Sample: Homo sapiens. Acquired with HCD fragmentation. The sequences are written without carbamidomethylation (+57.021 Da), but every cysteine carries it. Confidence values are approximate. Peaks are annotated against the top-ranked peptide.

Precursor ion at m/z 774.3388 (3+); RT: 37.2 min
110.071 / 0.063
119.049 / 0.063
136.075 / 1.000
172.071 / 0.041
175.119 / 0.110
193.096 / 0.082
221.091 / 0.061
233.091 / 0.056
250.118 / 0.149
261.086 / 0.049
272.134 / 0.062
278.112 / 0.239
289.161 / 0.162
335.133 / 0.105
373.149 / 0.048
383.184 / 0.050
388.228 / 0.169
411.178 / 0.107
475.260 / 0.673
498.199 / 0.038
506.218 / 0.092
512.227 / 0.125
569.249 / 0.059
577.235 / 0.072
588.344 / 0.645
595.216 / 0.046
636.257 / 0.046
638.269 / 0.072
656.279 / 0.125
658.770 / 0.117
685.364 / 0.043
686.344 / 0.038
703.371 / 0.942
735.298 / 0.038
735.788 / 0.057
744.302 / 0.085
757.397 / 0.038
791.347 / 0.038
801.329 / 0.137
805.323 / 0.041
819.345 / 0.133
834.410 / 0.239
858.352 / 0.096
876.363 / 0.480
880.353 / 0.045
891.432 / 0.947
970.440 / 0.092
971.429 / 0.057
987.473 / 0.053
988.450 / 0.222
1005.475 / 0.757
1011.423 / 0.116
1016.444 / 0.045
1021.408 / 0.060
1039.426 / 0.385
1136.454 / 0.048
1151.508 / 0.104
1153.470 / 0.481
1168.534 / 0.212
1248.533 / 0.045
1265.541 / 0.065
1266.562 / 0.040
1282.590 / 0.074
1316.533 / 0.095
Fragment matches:
* 175.119 = y1 +R
* 289.161 = y2 +N
* 388.228 = y3 +V
* 475.260 = y4 +S
* 588.344 = y5 +L
* 703.371 = y6 +D
* 834.410 = y7 +M
* 891.432 = y8 +G
* 1005.475 = y9 +N
* 1168.534 = y10 +Y
* 1282.590 = y11 +N
* 411.178 = b4
* 512.227 = b5 +T
* 569.249 = b6 +G
* 656.279 = b7 +S
* 819.345 = b8 +Y
* 876.363 = b9 +G
* 1039.426 = b10 +Y
* 1153.470 = b11 +N
* 577.235 = b11++
* 1316.533 = b12 +Y
* 658.770 = b12++
* 744.302 = b14++ +NG
* 272.134 = y2-NH3
* 685.364 = y6-H2O
* 686.344 = y6-NH3
* 987.473 = y9-H2O
* 988.450 = y9-NH3
* 1151.508 = y10-NH3
* 638.269 = b7-H2O
* 801.329 = b8-H2O
* 858.352 = b9-H2O
* 1021.408 = b10-H2O
* 735.298 = b14-H2O++
* 735.788 = b14-NH3++
* 383.184 = a4
* 791.347 = a8
* 172.071 = int. NG
* 193.096 = int. YG-CO
* 221.091 = int. YG
* 250.118 = int. YN-CO
* 278.112 = int. YN
* 335.133 = int. GYN
* 498.199 = int. YGYN
* 110.071 = immonium H
* 136.075 = immonium Y
Shortlist:
#1 AAMHTGSYGYNYNGMDLSVNR, very high
Modifications: none | Calculated monoisotopic mass: 2320.0001 Da | Precursor error: -2.4 ppm | Share of listed intensity explained: 91% | Backbone bonds with an ion: 17 of 20 | Protein's organism: Homo sapiens